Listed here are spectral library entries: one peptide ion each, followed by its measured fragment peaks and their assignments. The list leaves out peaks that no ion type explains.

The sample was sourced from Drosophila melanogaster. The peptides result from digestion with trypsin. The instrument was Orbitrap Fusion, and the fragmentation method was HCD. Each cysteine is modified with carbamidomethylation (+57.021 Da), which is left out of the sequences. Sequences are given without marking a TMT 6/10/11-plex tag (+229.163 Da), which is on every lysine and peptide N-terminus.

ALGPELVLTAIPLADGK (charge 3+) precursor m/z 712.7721
230.170(42) "intact tag" / 376.275(32) "y1" / 433.297(40) "y2" / 455.282(18) "int ELVL" / 471.313(14) "b3" / 548.324(16) "y3" / 619.359(26) "y4" / 697.408(75) "b5" /
810.490(69) "b6" / 829.497(100) "y6" / 909.559(38) "b7" / 1022.646(15) "b8" / 1105.682(12) "b9-H2O"
Conf.: 0.99

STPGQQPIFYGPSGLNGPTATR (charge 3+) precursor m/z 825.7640
120.081(15) "imm. F" / 136.076(17) "imm. Y" / 183.149(43) "int PI-CO" / 211.144(19) "int PI" / 215.625(8) "y4-H2O^2" / 230.170(28) "intact tag" / 258.155(11) "y2-H2O" / 283.140(13) "int PGQ" /
418.250(47) "b2" / 545.306(10) "y5" / 572.325(28) "b4" / 602.326(17) "y6" / 672.386(14) "a5" / 700.383(53) "b5" / 716.368(15) "y7" / 828.440(100) "b6" /
886.474(16) "y9" / 973.501(20) "y10" / 1070.553(37) "y11" / 1127.575(52) "y12" / 1290.640(29) "y13" / 1437.711(24) "y14"
Conf.: 0.99

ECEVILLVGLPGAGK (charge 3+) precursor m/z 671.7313
230.170(100) "intact tag" / 329.709(18) "y5^2" / 376.276(33) "y1" / 433.298(24) "y2" / 504.334(11) "y3" / 561.356(30) "y4" / 648.286(21) "b3" / 658.409(77) "y5" /
747.354(61) "b4" / 860.436(52) "b5" / 973.520(44) "b6" / 974.526(49) "b6 M+1"
Conf.: 0.99